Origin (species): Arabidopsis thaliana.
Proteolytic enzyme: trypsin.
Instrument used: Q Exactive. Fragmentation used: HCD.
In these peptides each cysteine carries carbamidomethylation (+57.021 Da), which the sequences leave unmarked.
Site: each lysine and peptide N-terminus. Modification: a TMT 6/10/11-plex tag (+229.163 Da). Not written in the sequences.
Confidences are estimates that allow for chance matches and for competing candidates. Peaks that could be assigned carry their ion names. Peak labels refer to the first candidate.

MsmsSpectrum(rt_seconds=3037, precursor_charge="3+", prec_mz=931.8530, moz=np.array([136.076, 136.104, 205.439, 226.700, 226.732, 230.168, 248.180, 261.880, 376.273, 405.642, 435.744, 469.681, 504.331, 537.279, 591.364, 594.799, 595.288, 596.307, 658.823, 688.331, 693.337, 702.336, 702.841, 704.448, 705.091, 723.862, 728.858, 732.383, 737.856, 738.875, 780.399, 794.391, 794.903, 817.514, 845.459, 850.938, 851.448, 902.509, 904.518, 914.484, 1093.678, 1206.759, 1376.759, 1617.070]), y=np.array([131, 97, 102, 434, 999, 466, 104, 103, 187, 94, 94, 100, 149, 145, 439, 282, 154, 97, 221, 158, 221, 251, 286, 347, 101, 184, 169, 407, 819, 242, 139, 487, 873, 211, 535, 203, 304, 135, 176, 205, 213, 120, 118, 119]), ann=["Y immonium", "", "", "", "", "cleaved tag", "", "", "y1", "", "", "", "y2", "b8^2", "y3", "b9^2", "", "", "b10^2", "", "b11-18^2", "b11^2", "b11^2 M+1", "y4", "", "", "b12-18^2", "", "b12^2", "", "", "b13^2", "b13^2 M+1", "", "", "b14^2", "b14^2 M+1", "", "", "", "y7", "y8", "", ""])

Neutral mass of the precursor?
2792.537 Da. Working: subtract the proton mass 1.00728 from the m/z, then multiply by 3.

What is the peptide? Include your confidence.
GRPAFEADDQSALIYLLLSQK
Confidence: near certain, 99%
Other contenders: nothing close

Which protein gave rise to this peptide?
Probable xyloglucan 6-xylosyltransferase 3 (XXT3, Q9LF80), residues 310 to 330; it is shared, with other genes numbering 9.

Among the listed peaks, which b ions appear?
b8, b9, b10, b11, b12, b13 and b14.